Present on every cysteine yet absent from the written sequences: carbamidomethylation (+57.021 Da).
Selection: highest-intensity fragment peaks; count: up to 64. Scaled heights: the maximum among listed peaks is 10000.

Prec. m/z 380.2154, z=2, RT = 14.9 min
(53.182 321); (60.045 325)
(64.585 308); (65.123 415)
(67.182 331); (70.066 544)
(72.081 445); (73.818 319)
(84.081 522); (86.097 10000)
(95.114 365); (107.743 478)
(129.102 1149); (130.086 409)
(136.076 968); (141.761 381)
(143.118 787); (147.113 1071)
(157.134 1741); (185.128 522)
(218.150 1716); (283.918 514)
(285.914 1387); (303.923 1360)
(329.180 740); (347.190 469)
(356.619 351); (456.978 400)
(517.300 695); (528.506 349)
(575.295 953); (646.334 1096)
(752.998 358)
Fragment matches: {"K-NH3 immonium": 84.081, "L/I immonium": 86.097, "y(1)-H2O": 129.102, "y(1)-NH3": 130.086, "y(1)": 147.113, "a(2)": 157.134, "b(2)": 185.128, "y(2)": 218.150, "y(3)-H2O": 329.180, "y(3)": 347.190, "y(5)": 575.295, "y(6)": 646.334}
Interpretation: LADIEAK (confidence 98%)
Mods: none
Molecular formula: C33H58N8O12
Calculated mass: 758.4174 Da
Precursor error: -1.5 ppm
Taxon: Aspergillus brasiliensis
Stretches of unproven order: D3-I4

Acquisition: Derived from Aspergillus brasiliensis CBS 101740. Proteins briefly migrated in SDS-PAGE, excised as a single band, cysteines alkylated, trypsin digested; label-free LC-MS/MS on a Q Exactive HF. Conditions of this sample: strain: CBS 101740; material: conidia; treatment: untreated control; dose: 0 J/cm2. Enzyme: trypsin. Acquisition instrument: Q Exactive HF.